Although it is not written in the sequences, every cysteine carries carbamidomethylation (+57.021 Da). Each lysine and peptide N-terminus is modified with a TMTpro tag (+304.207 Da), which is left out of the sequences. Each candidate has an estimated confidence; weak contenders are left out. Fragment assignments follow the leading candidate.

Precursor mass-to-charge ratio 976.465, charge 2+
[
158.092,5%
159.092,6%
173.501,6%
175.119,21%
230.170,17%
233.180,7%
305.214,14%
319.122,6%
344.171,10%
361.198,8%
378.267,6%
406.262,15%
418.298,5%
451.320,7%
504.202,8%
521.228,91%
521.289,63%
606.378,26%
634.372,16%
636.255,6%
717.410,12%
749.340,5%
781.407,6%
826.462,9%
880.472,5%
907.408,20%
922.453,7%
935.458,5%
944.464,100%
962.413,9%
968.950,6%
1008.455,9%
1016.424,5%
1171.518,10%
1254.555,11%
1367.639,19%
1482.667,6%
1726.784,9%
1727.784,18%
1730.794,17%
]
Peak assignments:
175.119	y1 +R
361.198	y2 +W
521.228	y3 +C
636.255	y4 +D
749.340	y5 +L
907.408	y7 +GT
1008.455	y8 +T
1171.518	y9 +Y
406.262	b1 +T
521.289	b2 +D
634.372	b3 +I
781.407	b4 +M[+15.9949]
944.464	b5 +Y
158.092	y1-NH3
344.171	y2-NH3
504.202	y3-NH3
1254.555	y10-CH4SO
1367.639	y11-CH4SO
1482.667	y12-CH4SO
717.410	b4-CH4SO
880.472	b5-CH4SO
378.267	a1
606.378	a3
159.092	W immonium
305.214	whole tag
Sequences that fit:
1. TDIM[+15.9949]YTGTLDCWR - 0.99
Elemental formula: C78[13C]7H131N19[15N]2O27S2
Calculated monoisotopic mass: 1950.9140 Da
Explained intensity: 79%
Bonds covered: 11 of 12
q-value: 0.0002
Precursor neutral mass: 1950.915 Da

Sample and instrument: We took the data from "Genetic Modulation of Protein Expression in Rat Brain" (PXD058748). Sampled organism(s): Rattus norvegicus. Sample details: material: whole brain. Proteins were cut into peptides with trypsin. Setup: Orbitrap Fusion, HCD.